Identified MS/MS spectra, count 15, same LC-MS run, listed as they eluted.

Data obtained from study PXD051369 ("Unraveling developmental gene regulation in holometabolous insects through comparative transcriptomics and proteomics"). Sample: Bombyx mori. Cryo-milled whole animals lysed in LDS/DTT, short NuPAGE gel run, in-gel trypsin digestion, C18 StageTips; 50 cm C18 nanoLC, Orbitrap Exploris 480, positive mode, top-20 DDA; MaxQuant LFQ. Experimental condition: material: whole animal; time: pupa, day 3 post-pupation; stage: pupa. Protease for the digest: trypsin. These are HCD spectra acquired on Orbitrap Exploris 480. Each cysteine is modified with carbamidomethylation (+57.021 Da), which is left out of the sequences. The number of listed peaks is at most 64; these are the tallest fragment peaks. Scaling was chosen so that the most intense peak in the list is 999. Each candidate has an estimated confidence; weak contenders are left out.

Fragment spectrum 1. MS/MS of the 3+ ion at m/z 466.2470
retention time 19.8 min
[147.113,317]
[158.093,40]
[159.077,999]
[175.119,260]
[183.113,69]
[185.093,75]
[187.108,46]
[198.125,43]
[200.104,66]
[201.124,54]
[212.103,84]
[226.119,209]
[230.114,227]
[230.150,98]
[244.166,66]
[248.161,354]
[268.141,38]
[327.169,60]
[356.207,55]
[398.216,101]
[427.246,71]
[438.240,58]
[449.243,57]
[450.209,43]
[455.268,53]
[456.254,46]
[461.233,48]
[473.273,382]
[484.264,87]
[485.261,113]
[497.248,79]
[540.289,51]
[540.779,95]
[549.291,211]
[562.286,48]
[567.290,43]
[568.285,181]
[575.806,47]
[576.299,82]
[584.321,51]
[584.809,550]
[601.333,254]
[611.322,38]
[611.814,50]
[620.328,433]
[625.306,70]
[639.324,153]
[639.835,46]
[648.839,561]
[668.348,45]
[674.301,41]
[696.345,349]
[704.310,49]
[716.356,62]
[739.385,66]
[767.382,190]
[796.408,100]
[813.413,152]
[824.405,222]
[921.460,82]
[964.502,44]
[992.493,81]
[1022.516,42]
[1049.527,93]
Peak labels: 147.113 (y1 +K) | 248.161 (y2 +T) | 473.273 (y4 +PQ) | 601.333 (y6 +GA) | 584.321 (y11^2) | 159.077 (b2 +TG) | 230.114 (b3 +A) | 796.408 (b8) | 230.150 (y2-18) | 540.289 (y10-17^2) | 575.806 (y11-17^2) | 611.322 (y12-17^2) | 639.835 (y13-17^2) | 212.103 (b3-18) | 568.285 (b6-17) | 200.104 (internal GAA) | 226.119 (internal GAP) | 327.169 (internal PQT) | 356.207 (internal AQR) | 427.246 (internal AAQR)
Peptide matches:
1. TGAAQRPNGAPQTK - 0.90

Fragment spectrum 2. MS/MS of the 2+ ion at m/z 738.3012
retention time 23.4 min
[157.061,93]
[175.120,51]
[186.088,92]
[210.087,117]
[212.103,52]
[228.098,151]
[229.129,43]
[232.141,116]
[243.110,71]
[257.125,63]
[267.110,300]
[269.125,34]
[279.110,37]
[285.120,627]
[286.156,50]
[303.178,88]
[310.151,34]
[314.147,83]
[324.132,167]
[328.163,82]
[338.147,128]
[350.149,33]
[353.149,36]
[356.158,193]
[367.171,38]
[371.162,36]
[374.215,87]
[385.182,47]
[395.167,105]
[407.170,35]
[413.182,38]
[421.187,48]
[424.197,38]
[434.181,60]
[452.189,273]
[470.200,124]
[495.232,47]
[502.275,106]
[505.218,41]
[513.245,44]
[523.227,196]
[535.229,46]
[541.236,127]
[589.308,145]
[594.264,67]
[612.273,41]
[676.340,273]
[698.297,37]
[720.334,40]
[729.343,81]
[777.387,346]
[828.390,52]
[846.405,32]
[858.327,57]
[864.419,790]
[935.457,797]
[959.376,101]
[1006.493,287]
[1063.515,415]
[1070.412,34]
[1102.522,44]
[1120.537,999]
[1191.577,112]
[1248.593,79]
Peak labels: 421.187 (y3 +CNK) | 535.229 (y4 +N) | 698.297 (y5 +Y) | 858.327 (y6 +C) | 959.376 (y7 +T) | 1070.412 (y8-17) | 371.162 (b4-18)
Peptide matches:
1. ESATQTCYNCNK - 0.90

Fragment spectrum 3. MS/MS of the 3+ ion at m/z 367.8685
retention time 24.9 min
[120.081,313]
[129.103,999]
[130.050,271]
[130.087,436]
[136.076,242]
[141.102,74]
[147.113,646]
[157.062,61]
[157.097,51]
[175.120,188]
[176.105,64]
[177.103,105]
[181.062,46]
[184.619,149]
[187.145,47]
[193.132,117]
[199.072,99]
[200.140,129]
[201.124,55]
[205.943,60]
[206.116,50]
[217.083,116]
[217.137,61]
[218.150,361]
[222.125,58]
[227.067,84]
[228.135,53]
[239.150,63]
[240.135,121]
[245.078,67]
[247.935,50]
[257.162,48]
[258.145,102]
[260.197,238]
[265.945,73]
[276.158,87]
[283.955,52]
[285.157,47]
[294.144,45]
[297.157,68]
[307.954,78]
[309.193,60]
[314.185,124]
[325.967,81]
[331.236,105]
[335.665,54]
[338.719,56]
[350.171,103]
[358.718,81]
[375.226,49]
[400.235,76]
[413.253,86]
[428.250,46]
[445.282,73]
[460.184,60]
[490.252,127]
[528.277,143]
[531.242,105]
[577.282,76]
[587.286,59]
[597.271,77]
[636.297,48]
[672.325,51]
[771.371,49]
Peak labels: 147.113 (y1 +K) | 218.150 (y2 +A) | 331.236 (y3 +I) | 445.282 (y4 +N) | 257.162 (b2 +KQ) | 314.185 (b3 +G) | 413.253 (b4 +V) | 528.277 (b5 +D) | 771.371 (b7 +EN) | 129.103 (y1-18) | 130.087 (y1-17) | 200.140 (y2-18) | 201.124 (y2-17) | 428.250 (y4-17) | 672.325 (y6-17) | 239.150 (b2-18) | 240.135 (b2-17) | 120.081 (b2-18^2) | 297.157 (b3-17) | 285.157 (internal QGV)
Peptide matches:
1. KQGVDENIAK - 0.99

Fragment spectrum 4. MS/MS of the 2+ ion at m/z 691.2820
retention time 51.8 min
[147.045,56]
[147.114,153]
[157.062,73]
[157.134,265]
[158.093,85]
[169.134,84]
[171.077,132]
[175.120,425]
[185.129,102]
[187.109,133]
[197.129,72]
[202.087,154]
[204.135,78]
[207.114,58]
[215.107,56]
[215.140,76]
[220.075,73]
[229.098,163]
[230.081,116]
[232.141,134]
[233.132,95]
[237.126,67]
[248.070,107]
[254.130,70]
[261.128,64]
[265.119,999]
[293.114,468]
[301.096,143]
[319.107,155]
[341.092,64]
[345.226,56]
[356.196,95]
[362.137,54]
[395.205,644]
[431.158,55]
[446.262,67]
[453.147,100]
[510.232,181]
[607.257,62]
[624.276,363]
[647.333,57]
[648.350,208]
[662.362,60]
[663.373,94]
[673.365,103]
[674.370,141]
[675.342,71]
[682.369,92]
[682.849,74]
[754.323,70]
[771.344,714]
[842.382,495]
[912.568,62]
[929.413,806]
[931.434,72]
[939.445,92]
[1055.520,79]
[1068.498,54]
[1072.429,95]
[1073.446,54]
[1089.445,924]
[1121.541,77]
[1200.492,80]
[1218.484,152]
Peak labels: 175.120 (y1 +R) | 232.141 (y2 +G) | 395.205 (y3 +Y) | 510.232 (y4 +D) | 624.276 (y5 +N) | 771.344 (y6 +F) | 842.382 (y7 +A) | 929.413 (y8 +S) | 1089.445 (y9 +C) | 1218.484 (y10 +E) | 293.114 (b2 +YE) | 453.147 (b3 +C) | 158.093 (y1-17) | 754.323 (y6-17) | 265.119 (a2) | 220.075 (internal CS-28) | 248.070 (internal CS) | 301.096 (internal CSA-18) | 319.107 (internal CSA)
Peptide matches:
1. YECSAFNDYGR - 0.99

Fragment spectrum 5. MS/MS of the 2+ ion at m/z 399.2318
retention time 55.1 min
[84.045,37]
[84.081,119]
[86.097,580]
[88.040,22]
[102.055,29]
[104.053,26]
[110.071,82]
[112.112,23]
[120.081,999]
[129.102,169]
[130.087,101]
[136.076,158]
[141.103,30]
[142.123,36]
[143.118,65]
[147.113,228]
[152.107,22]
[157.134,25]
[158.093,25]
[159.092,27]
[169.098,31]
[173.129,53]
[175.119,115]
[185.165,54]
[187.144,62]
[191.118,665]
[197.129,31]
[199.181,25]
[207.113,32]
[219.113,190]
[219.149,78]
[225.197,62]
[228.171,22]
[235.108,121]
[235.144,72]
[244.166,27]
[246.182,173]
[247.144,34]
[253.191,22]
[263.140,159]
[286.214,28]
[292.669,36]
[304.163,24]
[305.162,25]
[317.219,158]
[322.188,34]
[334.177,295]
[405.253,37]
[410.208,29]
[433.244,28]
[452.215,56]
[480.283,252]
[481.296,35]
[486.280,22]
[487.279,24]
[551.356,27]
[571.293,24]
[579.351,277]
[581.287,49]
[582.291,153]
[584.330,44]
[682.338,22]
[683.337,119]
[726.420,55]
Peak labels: 147.113 (y1 +K) | 246.182 (y2 +V) | 317.219 (y3 +A) | 480.283 (y4 +Y) | 579.351 (y5 +V) | 726.420 (y6 +F) | 219.113 (b2 +AF) | 129.102 (y1-18) | 130.087 (y1-17) | 228.171 (y2-18) | 191.118 (a2) | 207.113 (internal YA-28) | 219.149 (internal FV-28) | 235.108 (internal YA) | 235.144 (internal VY-28) | 247.144 (internal FV) | 263.140 (internal VY) | 334.177 (internal VYA) | 410.208 (internal FVY) | 433.244 (internal VYAV) | 84.081 (immonium K-17) | 120.081 (immonium F) | 136.076 (immonium Y)
Peptide matches:
1. AFVYAVK - 0.99

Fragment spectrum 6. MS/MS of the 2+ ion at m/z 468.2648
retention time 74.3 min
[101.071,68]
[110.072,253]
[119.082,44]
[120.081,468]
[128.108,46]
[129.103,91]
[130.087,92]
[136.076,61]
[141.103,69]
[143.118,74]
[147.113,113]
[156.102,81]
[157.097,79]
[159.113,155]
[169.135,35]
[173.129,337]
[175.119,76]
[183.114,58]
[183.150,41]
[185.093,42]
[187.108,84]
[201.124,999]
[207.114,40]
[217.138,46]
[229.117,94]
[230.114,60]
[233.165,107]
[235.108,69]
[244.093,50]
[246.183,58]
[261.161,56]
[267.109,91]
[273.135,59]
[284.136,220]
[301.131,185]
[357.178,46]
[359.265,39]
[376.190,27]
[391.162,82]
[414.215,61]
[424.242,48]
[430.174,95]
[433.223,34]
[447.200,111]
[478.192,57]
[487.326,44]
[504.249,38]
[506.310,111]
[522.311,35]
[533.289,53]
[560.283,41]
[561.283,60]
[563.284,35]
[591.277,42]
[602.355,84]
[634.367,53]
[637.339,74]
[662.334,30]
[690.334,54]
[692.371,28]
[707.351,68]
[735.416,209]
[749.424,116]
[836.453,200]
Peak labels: 147.113 (y1 +K) | 246.183 (y2 +V) | 359.265 (y3 +L) | 487.326 (y4 +Q) | 602.355 (y5 +D) | 749.424 (y6 +F) | 836.453 (y7 +S) | 187.108 (b2 +VS) | 690.334 (b6) | 129.103 (y1-18) | 130.087 (y1-17) | 159.113 (a2) | 357.178 (internal DQL) | 391.162 (internal FDQ) | 478.192 (internal SFDQ) | 504.249 (internal FDQL) | 101.071 (immonium Q) | 120.081 (immonium F)
Peptide matches:
1. VSFDQLVK - 0.99

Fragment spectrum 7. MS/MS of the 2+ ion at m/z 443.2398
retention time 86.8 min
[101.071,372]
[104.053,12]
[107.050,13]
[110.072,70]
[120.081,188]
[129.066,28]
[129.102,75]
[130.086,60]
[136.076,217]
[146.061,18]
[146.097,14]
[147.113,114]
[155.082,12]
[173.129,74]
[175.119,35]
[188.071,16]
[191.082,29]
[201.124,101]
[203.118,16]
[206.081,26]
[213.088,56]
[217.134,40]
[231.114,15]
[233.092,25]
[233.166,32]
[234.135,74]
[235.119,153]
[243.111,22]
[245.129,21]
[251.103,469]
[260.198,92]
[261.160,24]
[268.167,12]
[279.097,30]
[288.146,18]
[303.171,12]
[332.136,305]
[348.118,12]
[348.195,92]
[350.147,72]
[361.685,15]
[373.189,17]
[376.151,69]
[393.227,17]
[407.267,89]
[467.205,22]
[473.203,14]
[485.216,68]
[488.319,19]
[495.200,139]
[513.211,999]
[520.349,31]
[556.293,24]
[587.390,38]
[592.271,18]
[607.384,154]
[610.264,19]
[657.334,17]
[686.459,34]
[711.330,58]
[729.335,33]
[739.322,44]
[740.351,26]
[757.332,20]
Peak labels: 147.113 (y1 +K) | 260.198 (y2 +L) | 407.267 (y3 +F) | 520.349 (y4 +I) | 607.384 (y5 +S) | 279.097 (b2 +DY) | 129.102 (y1-18) | 130.086 (y1-17) | 348.118 (b3-18) | 251.103 (a2) | 348.195 (internal SIF) | 120.081 (immonium F) | 136.076 (immonium Y)
Peptide matches:
1. DYSIFLK - 0.99

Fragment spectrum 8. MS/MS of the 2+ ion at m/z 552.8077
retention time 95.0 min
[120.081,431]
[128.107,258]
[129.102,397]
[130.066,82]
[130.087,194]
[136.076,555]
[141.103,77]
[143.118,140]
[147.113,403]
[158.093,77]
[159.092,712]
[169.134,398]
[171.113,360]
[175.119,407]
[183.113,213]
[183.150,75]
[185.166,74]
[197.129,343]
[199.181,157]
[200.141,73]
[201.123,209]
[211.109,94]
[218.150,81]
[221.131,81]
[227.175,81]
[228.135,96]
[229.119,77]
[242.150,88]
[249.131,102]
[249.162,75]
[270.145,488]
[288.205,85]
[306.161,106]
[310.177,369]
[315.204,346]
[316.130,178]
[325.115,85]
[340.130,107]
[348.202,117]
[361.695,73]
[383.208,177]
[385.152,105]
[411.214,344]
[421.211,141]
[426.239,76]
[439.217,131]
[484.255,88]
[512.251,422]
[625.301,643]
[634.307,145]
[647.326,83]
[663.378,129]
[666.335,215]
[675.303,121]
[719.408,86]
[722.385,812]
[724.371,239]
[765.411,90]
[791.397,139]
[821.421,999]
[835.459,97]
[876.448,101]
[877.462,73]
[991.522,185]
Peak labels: 147.113 (y1 +K) | 310.177 (y2 +Y) | 439.217 (y3 +E) | 625.301 (y4 +W) | 724.371 (y5 +V) | 821.421 (y6 +P) | 411.214 (y6^2) | 991.522 (y8 +GL) | 171.113 (b2 +LG) | 129.102 (y1-18) | 130.087 (y1-17) | 421.211 (y3-18) | 143.118 (a2) | 383.208 (internal PVW) | 512.251 (internal PVWE) | 136.076 (immonium Y) | 159.092 (immonium W)
Peptide matches:
1. LGLPVWEYK - 0.99

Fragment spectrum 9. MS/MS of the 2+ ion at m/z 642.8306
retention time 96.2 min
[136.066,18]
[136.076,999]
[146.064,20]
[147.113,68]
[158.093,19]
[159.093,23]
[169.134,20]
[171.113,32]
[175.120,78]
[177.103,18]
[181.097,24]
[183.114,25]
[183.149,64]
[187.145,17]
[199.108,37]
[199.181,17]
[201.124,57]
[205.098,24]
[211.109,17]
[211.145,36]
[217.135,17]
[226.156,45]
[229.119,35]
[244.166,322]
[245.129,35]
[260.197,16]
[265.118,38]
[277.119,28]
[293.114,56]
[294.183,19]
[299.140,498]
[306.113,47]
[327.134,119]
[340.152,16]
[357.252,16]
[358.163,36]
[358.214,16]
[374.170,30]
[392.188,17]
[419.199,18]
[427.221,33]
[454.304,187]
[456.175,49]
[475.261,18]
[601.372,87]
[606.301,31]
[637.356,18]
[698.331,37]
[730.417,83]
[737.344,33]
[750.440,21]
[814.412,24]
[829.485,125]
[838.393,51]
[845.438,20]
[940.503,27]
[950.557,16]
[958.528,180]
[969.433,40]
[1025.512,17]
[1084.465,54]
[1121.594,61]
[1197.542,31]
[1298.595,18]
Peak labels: 147.113 (y1 +K) | 244.166 (y2 +P) | 357.252 (y3 +L) | 454.304 (y4 +P) | 601.372 (y5 +F) | 730.417 (y6 +E) | 829.485 (y7 +V) | 958.528 (y8 +E) | 1121.594 (y9 +Y) | 327.134 (b2 +YY) | 456.175 (b3 +E) | 226.156 (y2-18) | 299.140 (a2) | 183.149 (internal PL-28) | 201.124 (internal EV-28) | 211.109 (internal EV-18) | 211.145 (internal PL) | 217.135 (internal FP-28) | 229.119 (internal EV) | 245.129 (internal FP) | 265.118 (internal YE-28) | 277.119 (internal EF) | 293.114 (internal YE) | 340.152 (internal EVE-18) | 358.163 (internal EVE) | 358.214 (internal FPL) | 374.170 (internal EFP) | 136.076 (immonium Y)
Peptide matches:
1. YYEVEFPLPK - 0.99

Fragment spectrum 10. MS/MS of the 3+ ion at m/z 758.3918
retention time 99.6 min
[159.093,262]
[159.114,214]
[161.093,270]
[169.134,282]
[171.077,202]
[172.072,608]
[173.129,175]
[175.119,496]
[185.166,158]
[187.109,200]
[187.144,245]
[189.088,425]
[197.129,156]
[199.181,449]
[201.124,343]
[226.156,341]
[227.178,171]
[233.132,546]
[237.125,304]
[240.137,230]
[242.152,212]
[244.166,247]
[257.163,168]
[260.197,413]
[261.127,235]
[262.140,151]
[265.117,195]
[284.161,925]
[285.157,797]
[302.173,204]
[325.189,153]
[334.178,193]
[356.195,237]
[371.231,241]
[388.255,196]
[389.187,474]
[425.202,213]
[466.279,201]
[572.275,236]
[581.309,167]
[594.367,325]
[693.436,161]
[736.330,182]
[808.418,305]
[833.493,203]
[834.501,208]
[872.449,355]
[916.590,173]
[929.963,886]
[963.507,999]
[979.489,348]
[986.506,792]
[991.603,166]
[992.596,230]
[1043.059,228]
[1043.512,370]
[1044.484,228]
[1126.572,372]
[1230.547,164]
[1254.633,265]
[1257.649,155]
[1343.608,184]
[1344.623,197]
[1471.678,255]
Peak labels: 260.197 (y2 +LK) | 388.255 (y3 +Q) | 1257.649 (y10) | 808.418 (y13^2 +AMR) | 872.449 (y14^2 +Q) | 929.963 (y15^2 +D) | 986.506 (y16^2 +I) | 189.088 (b2 +ST) | 302.173 (b3 +I) | 371.231 (y3-17) | 171.077 (b2-18) | 284.161 (b3-18) | 161.093 (a2) | 159.093 (immonium W)
Peptide matches:
1. STIIDQAMRPESWEQIQLK - 0.90
Likely also present: GNLIPKPASLVASVTYANSVSM[Oxidation]LDDKYR (4+, m/z 757.15): 172.072 (b2) | 175.119 (y1) | 285.157 (b3) | 466.279 (y3) | 581.309 (y4) | 991.603 (b10)

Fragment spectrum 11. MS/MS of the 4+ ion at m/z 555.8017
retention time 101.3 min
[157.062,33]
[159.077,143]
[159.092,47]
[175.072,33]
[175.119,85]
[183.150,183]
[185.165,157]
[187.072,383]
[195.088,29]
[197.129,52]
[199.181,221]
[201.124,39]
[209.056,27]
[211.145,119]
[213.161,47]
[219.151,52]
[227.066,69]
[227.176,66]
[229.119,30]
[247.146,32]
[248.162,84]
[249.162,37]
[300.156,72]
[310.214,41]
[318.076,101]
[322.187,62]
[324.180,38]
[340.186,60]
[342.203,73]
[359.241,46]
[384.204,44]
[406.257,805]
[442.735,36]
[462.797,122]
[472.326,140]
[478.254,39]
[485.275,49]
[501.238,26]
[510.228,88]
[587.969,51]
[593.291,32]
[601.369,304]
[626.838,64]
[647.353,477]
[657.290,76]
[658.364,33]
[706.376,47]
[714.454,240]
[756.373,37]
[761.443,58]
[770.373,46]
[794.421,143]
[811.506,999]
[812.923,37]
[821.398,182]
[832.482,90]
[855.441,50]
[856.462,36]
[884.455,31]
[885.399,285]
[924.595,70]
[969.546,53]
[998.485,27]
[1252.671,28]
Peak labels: 248.162 (y2 +TK) | 478.254 (y4 +TE) | 761.443 (y7 +LGI) | 832.482 (y8 +A) | 969.546 (y9 +H) | 485.275 (y9^2) | 1252.671 (y11 +PW) | 626.838 (y11^2) | 812.923 (y15^2) | 587.969 (y16^3 +H) | 213.161 (b2 +IV) | 185.165 (a2) | 159.092 (immonium W)
Peptide matches:
1. IVFVHGSIDPWHALGITETK - 0.90
Likely also present: GELPLELALR (2+, m/z 555.83): 175.119 (y1) | 187.072 (b2) | 300.156 (b3) | 359.241 (y3) | 472.326 (y4) | 601.369 (y5) | 714.454 (y6) | 811.506 (y7) | 924.595 (y8)

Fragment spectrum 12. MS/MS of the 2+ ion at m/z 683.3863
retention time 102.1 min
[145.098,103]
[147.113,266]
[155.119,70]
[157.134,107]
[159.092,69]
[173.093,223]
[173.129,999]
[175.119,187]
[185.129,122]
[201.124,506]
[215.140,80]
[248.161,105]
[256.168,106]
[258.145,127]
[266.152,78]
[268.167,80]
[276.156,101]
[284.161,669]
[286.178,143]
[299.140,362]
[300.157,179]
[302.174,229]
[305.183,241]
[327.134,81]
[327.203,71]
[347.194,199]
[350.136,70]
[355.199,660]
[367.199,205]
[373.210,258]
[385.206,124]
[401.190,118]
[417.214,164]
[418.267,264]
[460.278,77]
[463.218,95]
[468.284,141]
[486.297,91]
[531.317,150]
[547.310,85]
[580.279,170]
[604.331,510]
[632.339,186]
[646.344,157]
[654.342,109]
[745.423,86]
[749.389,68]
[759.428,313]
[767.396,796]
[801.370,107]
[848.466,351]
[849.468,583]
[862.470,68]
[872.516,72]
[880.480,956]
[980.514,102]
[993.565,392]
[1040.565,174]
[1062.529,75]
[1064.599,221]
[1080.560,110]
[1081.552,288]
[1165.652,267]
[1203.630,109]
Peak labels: 147.113 (y1 +K) | 248.161 (y2 +T) | 305.183 (y3 +G) | 418.267 (y4 +L) | 547.310 (y5 +E) | 604.331 (y6 +G) | 767.396 (y7 +Y) | 880.480 (y8 +L) | 993.565 (y9 +I) | 1064.599 (y10 +A) | 1165.652 (y11 +T) | 201.124 (b2 +SI) | 302.174 (b3 +T) | 373.210 (b4 +A) | 486.297 (b5 +I) | 749.389 (y7-18) | 862.470 (y8-18) | 284.161 (b3-18) | 355.199 (b4-18) | 468.284 (b5-18) | 173.129 (a2) | 145.098 (internal TA-28) | 157.134 (internal AI-28) | 173.093 (internal TA) | 185.129 (internal AI) | 215.140 (internal IT) | 268.167 (internal ITA-18) | 286.178 (internal ITA) | 300.157 (internal GEL) | 350.136 (internal YGE) | 463.218 (internal LYGE)
Peptide matches:
1. SITAILYGELGTK - 0.99

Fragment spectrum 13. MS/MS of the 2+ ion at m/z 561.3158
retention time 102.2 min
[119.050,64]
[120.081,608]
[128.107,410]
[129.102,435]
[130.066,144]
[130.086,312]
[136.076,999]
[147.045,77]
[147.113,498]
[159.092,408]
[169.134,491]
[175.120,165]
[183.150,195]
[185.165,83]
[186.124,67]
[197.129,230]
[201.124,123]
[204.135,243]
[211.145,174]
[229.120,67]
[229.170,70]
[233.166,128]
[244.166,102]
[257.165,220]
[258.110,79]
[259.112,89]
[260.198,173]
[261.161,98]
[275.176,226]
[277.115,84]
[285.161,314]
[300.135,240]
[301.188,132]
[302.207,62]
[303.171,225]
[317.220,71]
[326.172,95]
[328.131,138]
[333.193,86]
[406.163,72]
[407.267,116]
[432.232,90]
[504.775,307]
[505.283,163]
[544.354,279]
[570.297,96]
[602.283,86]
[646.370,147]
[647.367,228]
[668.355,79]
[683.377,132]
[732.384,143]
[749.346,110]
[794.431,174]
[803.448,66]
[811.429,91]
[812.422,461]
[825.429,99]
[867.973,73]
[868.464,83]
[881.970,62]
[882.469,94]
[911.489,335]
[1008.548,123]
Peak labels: 147.113 (y1 +K) | 260.198 (y2 +I) | 407.267 (y3 +F) | 683.377 (y5 +FE) | 812.422 (y6 +E) | 911.489 (y7 +V) | 1008.548 (y8 +P) | 504.775 (y8^2) | 211.145 (b2 +LP) | 129.102 (y1-18) | 130.086 (y1-17) | 183.150 (a2) | 326.172 (internal PVE) | 406.163 (internal EFE) | 602.283 (internal PVEFE) | 120.081 (immonium F)
Peptide matches:
1. LPVEFEFIK - 0.99

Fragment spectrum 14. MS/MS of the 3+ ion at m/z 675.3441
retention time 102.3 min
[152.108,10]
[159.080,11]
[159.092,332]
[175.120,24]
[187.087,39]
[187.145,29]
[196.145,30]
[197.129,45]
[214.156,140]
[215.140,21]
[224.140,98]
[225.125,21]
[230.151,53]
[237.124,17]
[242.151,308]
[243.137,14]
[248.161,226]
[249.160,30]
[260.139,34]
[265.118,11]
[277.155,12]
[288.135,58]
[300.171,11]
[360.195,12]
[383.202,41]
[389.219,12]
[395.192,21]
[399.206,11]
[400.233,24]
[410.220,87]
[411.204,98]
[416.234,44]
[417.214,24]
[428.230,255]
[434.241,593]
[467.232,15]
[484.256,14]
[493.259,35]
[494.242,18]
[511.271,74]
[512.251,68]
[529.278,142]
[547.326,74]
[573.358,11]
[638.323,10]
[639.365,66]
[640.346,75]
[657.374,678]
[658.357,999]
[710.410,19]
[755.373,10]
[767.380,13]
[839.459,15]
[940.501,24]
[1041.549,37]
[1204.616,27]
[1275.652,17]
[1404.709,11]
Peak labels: 175.120 (y1 +R) | 573.358 (y4 +WLV) | 710.410 (y5 +H) | 839.459 (y6 +E) | 940.501 (y7 +T) | 1041.549 (y8 +T) | 1204.616 (y9 +Y) | 1275.652 (y10 +A) | 638.323 (y10^2) | 1404.709 (y11 +E) | 767.380 (y12^2 +E) | 215.140 (b2 +LT) | 197.129 (b2-18) | 360.195 (b3-18) | 187.145 (a2) | 159.092 (immonium W)
Peptide matches:
1. LTYLEEAYTTEHWLVR - 0.90

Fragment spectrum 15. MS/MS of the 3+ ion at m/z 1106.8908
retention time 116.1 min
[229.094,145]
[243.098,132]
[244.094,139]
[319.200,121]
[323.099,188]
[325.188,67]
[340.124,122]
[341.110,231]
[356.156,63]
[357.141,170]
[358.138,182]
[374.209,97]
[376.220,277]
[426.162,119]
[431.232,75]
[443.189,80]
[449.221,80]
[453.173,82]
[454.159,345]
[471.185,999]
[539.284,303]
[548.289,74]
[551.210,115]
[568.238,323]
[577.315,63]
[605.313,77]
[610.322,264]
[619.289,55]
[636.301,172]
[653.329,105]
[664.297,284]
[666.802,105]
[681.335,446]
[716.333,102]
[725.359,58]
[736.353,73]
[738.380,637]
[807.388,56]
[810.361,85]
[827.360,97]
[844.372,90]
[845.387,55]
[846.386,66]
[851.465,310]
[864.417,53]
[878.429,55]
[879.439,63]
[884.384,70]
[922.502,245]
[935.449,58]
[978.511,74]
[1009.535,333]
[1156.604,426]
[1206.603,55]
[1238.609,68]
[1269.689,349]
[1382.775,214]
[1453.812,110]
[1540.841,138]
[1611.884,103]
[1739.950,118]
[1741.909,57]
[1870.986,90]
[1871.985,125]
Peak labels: 319.200 (y3 +TAK) | 376.220 (y4 +G) | 539.284 (y5 +Y) | 610.322 (y6 +A) | 738.380 (y8 +GA) | 851.465 (y9 +L) | 922.502 (y10 +A) | 1009.535 (y11 +S) | 1156.604 (y12 +F) | 1269.689 (y13 +I) | 1382.775 (y14 +I) | 1453.812 (y15 +A) | 1540.841 (y16 +S) | 1611.884 (y17 +A) | 1739.950 (y19 +GA) | 1870.986 (y20 +M) | 243.098 (b2 +[Acetyl]-AE) | 357.141 (b3 +N) | 471.185 (b4 +N) | 568.238 (b5 +P) | 453.173 (b4-18) | 454.159 (b4-17) | 551.210 (b5-17) | 664.297 (b6-17) | 827.360 (b7-17) | 884.384 (b8-17) | 443.189 (a4) | 229.094 (internal NN) | 244.094 (internal EN) | 325.188 (internal NPI) | 340.124 (internal ENN-18) | 358.138 (internal ENN) | 374.209 (internal PIY) | 431.232 (internal PIYG) | 449.221 (internal GPFF) | 548.289 (internal PFFGV) | 1871.985 (y20 isotope)
Peptide matches:
1. [Acetyl]-AENNPIYGPFFGVMGAASAIIFSALGAAYGTAK - 0.99